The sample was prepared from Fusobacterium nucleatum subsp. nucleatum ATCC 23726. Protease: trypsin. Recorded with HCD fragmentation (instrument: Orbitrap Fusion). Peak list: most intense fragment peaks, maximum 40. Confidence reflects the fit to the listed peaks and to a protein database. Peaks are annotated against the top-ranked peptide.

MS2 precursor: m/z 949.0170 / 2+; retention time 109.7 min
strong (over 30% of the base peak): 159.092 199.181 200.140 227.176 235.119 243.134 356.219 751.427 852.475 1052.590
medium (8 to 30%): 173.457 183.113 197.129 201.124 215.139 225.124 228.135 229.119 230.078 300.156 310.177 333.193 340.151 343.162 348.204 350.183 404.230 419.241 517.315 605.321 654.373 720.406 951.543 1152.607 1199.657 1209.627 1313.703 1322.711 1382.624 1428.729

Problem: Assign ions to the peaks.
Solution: 159.092 immonium W; 183.113 TV-H2O internal; 199.181 a2+; 201.124 TV internal; 215.139 LE-CO internal; 225.124 LE-H2O internal; 227.176 b2+; 229.119 LD internal; 230.078 DN internal; 235.119 PH internal; 243.134 LE internal; 333.193 y2+; 343.162 LDN internal; 348.204 PHL internal; 356.219 b3+; 404.230 y3+; 419.241 PHLA internal; 517.315 y4+; 605.321 PHLAW internal; 654.373 y5+; 751.427 y6+; 852.475 y7+; 951.543 y8+; 1052.590 y9+; 1199.657 y10+; 1313.703 y11+; 1428.729 y12+

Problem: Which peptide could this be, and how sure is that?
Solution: LLELDNFTVTPHLAWK
Confidence in the match: 0.99
Competing matches: none

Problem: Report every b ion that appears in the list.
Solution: b2 and b3.

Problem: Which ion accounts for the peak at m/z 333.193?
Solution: m/z 333.193 is identified as y2+, representing the last 2 residues (WK), charge 1+.

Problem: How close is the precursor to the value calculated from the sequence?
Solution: That is an error of +2.6 ppm, since the calculated m/z is 949.0145.